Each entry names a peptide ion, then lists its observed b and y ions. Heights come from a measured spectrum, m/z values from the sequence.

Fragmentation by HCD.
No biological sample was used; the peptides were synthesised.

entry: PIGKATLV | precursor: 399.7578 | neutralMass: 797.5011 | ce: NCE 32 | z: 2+
#Mass, RelativeIntensity [%], label
118.086, 41, y1+
211.144, 53, b2+
231.170, 22, y2+
268.166, 17, b3+
332.218, 15, y3+
396.261, 14, b4+
467.298, 12, b5+
531.350, 4, y5+
568.345, 12, b6+
588.372, 100, y6+
681.429, 7, b7+
701.456, 37, y7+

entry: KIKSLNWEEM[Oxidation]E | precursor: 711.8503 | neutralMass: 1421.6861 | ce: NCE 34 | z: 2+
#Mass, RelativeIntensity [%], label
148.060, 30, y1+
242.186, 30, b2+
295.096, 100, y2+
370.281, 22, b3+
424.138, 15, y3+
435.763, 2, b7++
457.313, 6, b4+
500.285, 9, b8++
553.181, 4, y4+
564.806, 13, b9++
570.397, 17, b5+
638.324, 7, b10++
684.440, 24, b6+
739.260, 4, y5+
870.520, 20, b7+
999.562, 24, b8+
1128.605, 19, b9+
1181.514, 7, y9+
1294.598, 4, y10+

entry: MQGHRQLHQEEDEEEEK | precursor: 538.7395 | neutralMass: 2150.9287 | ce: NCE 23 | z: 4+
#Mass, RelativeIntensity [%], label
147.113, 7, y1+
260.106, 7, b2+
415.868, 14, b10+++
458.883, 21, b11+++
494.748, 14, b8++
497.225, 14, b12+++
534.241, 100, y4+
540.239, 7, b13+++
558.778, 7, b9++
626.267, 14, b15+++
631.617, 93, y15+++
663.283, 14, y5+
674.303, 64, y16+++
778.310, 7, y6+
809.855, 14, b13++
907.353, 7, y7+

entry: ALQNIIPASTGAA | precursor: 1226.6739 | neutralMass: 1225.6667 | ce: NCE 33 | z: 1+
#Mass, RelativeIntensity [%], label
161.092, 3, y2+
185.128, 11, b2+
218.114, 5, y3+
313.187, 21, b3+
319.161, 4, y4+
406.193, 9, y5+
427.230, 64, b4+
540.314, 83, b5+
574.283, 100, y7+
653.398, 11, b6+
687.367, 15, y8+

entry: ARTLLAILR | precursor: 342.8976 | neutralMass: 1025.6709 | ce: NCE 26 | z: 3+
#Mass, RelativeIntensity [%], label
175.119, 14, y1+
201.147, 4, y3++
228.146, 3, b2+
236.666, 2, y4++
278.184, 1, b5++
288.203, 47, y2+
293.208, 1, y5++
329.193, 13, b3+
401.287, 55, y3+
442.277, 84, b4+
472.324, 100, y4+
555.361, 40, b5+
585.408, 10, y5+
626.398, 26, b6+

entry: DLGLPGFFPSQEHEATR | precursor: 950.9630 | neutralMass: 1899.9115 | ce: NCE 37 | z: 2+
#Mass, RelativeIntensity [%], label
175.119, 7, y1+
229.118, 56, b2+
276.167, 1, y2+
286.140, 66, b3+
347.204, 10, y3+
399.224, 1, b4+
476.246, 6, y4+
479.223, 1, y8++
527.749, 17, y9++
601.283, 6, y10++
613.305, 22, y5+
742.348, 8, y6+
751.855, 4, y13++
870.406, 4, y7+
957.438, 12, y8+
1054.491, 100, y9+
1201.560, 24, y10+
1348.628, 5, y11+
1405.650, 11, y12+
1502.702, 54, y13+

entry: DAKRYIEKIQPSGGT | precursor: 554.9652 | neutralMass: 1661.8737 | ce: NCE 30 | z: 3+
#Mass, RelativeIntensity [%], label
120.066, 81, y1+
177.087, 29, y2+
187.071, 6, b2+
234.108, 2, y3+
236.137, 1, b4++
321.140, 5, y4+
374.211, 5, b6++
418.193, 56, y5+
438.732, 4, b7++
471.267, 11, b4+
502.780, 19, b8++
515.282, 24, y10++
546.252, 2, y6+
559.322, 29, b9++
623.351, 100, b10++
634.331, 4, b5+
671.878, 14, b11++
674.865, 3, y12++
715.394, 61, b12++
738.912, 14, y13++
743.904, 49, b13++
747.415, 11, b6+
772.415, 82, b14++
774.431, 3, y14++
787.431, 2, y8+
876.457, 17, b7+
916.473, 5, y9+
1004.552, 5, b8+
1117.636, 3, b9+
1245.695, 5, b10+

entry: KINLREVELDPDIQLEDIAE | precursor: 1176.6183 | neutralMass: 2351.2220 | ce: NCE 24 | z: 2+
#Mass, RelativeIntensity [%], label
888.996, 11, b15++
953.518, 22, b16++
1011.031, 67, b17++
1067.573, 100, b18++
1095.652, 22, b9+
1103.092, 67, b19++
1142.558, 67, y10+
1210.679, 78, b10+

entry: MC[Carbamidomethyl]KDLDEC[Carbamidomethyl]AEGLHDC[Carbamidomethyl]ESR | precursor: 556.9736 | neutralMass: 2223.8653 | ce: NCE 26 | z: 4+
#Mass, RelativeIntensity [%], label
262.151, 9, y2+
292.078, 9, b2+
324.646, 1, b5++
368.158, 3, y9+++
382.159, 17, b6++
402.159, 15, y6++
445.180, 17, y11+++
446.681, 9, b7++
458.701, 4, y7++
487.211, 29, y8++
488.194, 6, y12+++
520.548, 3, b13+++
526.537, 1, y13+++
526.696, 11, b8++
535.200, 4, b4+
551.224, 4, y4+
551.733, 40, y9++
562.214, 1, b9++
587.251, 88, y10++
645.272, 31, y16+++
648.284, 6, b5+
655.247, 2, b11++
666.251, 10, y5+
667.267, 66, y11++
698.616, 100, y17+++
731.788, 24, y12++
763.311, 11, b6+
789.301, 9, y13++
803.310, 10, y6+
892.354, 8, b7+
903.357, 7, y15++
973.416, 3, y8+

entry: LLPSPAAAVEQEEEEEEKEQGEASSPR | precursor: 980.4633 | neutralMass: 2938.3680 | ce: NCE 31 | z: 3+
#Mass, RelativeIntensity [%], label
175.119, 2, y1+
227.175, 34, b2+
272.172, 16, y2+
359.204, 13, y3+
446.236, 18, y4+
517.273, 28, y5+
544.770, 11, y10++
609.291, 7, y11++
646.315, 8, y6+
673.813, 5, y12++
703.337, 43, y7+
738.334, 7, y13++
802.855, 7, y14++
831.396, 38, y8+
867.377, 18, y15++
931.898, 16, y16++
960.438, 46, y9+
995.927, 26, y17++
1060.448, 77, y18++
1088.533, 21, y10+
1109.983, 62, y19++
1145.501, 67, y20++
1181.020, 72, y21++
1216.538, 30, y22++
1265.065, 100, y23++
1308.581, 26, y24++
1346.618, 8, y12+
1357.107, 59, y25++
1475.661, 7, y13+
1604.703, 3, y14+

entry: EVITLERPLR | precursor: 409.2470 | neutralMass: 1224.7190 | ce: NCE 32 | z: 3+
#Mass, RelativeIntensity [%], label
175.119, 22, y1+
229.118, 2, b2+
271.182, 13, y4++
335.703, 8, y5++
385.256, 10, y3+
392.245, 29, y6++
442.769, 100, y7++
499.311, 69, y8++
541.357, 3, y4+
548.846, 4, y9++

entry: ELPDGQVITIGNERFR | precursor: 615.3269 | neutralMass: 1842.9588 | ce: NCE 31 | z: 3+
#Mass, RelativeIntensity [%], label
175.119, 4, y1+
243.134, 9, b2+
322.187, 1, y2+
389.701, 2, y6++
446.243, 2, y7++
478.288, 2, y3+
496.767, 10, y8++
553.309, 26, y9++
602.844, 25, y10++
666.873, 6, y11++
695.383, 62, y12++
752.897, 51, y13++
778.395, 1, y6+
801.423, 100, y14++